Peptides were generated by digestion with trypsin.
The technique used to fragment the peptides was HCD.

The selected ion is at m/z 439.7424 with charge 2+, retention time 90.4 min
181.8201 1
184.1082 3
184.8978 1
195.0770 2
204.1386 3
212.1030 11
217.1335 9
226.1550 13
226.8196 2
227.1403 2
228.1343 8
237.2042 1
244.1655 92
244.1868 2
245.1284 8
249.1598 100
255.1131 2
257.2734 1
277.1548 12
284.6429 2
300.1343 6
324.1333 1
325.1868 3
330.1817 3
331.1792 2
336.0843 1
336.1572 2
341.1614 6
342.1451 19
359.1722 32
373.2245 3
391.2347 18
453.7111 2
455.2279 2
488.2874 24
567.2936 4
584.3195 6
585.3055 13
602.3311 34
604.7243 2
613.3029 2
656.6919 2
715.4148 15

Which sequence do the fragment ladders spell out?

In neutral form, the 2+ precursor at m/z 439.7424 has a mass of 877.470 Da.

y ions in order from the C-terminus, measured from water plus a proton (19.018):
y2 244.1655: +225.1477 = maybe K + P; order not shown
y3 391.2347: +147.0692 = F
y4 488.2874: +97.0527 = P
y5 602.3311: +114.0437 = N
y6 715.4148: +113.0837 = L/I
Spacing between the final y ion and MH+: 163.06 = Y

That gives YLNPF{225.1477}; these steps do not settle the rest. I and L are not distinguished.

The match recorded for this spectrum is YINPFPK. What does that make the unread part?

225.1477 Da is PK, whose residues add up to 225.148.
Calculated mass 877.470 Da; observed 877.470 Da.

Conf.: 99%
Annotated peaks: y2 +PK 244.1655 | y3 +F 391.2347 | y4 +P 488.2874 | y5 +N 602.3311 | y6 +I 715.4148 | b2 +YI 277.1548 | y2-H2O 226.1550 | y2-NH3 227.1403 | y3-H2O 373.2245 | y5-NH3 585.3055 | a2 249.1598 | internal NP-CO 184.1082 | internal NP 212.1030 | internal PF-CO 217.1335 | internal IN 228.1343 | internal PF 245.1284 | internal INP 325.1868 | internal NPF 359.1722